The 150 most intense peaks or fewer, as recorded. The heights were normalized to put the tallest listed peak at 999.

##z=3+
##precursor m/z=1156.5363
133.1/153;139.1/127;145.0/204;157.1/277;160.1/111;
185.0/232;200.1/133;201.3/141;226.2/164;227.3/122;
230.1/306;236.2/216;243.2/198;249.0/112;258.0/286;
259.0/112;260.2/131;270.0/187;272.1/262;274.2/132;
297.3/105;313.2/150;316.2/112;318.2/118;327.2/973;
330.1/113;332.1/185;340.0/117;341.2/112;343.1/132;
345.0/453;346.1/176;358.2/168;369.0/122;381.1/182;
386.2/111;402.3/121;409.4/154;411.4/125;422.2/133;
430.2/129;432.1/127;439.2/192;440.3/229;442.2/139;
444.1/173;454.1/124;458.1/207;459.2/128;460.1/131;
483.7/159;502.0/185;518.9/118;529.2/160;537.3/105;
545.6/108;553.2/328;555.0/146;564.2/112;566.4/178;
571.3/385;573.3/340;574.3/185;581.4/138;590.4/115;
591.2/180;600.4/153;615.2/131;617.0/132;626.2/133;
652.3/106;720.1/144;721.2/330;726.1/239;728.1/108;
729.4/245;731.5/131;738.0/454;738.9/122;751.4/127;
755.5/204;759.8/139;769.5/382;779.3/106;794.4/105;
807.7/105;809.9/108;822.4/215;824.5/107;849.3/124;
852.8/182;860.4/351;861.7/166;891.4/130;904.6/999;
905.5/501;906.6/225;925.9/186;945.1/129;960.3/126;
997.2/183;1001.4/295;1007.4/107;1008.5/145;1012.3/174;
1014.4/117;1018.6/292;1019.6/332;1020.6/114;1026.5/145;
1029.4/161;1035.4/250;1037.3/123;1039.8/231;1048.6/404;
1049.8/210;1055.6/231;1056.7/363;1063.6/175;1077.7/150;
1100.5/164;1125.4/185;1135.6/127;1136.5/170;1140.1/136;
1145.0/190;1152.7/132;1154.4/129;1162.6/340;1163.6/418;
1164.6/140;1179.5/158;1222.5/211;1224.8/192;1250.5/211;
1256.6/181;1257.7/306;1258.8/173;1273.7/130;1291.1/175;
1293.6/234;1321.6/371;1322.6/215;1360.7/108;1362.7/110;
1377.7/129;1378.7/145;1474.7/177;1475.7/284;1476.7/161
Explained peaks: 272.1 [y2], 573.3 [y5], 721.2 [b7], 738.0 [y14 2+], 822.4 [b8], 904.6 [y8], 905.5 [y8 isotope], 1018.6 [y9], 1048.6 [b10], 1049.8 [b10 isotope], 1162.6 [y11], 1179.5 [b11], 1250.5 [b12], 1321.6 [b13], 1322.6 [b13 isotope], 1377.7 [y13], 1474.7 [y14]
Call: ASGAYRDTPEMAAQSPC(+57.02)SIPSQGSNPSFLSTPR - very strong, 99%
Modified residues: carbamidomethylation on C17
Formula: C145H227N43O52S2
Monoisotopic mass: 3466.5882 Da
Mass error: -0.3 ppm
Source protein: Rho GTPase-activating protein 33 (Arhgap33, D4A9G6)
Protein positions: 1075-1107
Taxon: Rattus norvegicus

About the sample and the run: The sample analysed here came from Rattus norvegicus. The sample: material: cortical neuron lysate; time: 7 days in vitro; extract: GST-14-3-3 epsilon pull-down. The protein sample was treated with trypsin for digestion. Run on Orbitrap Fusion. MS2 resolution: low (0.5 m/z tolerance).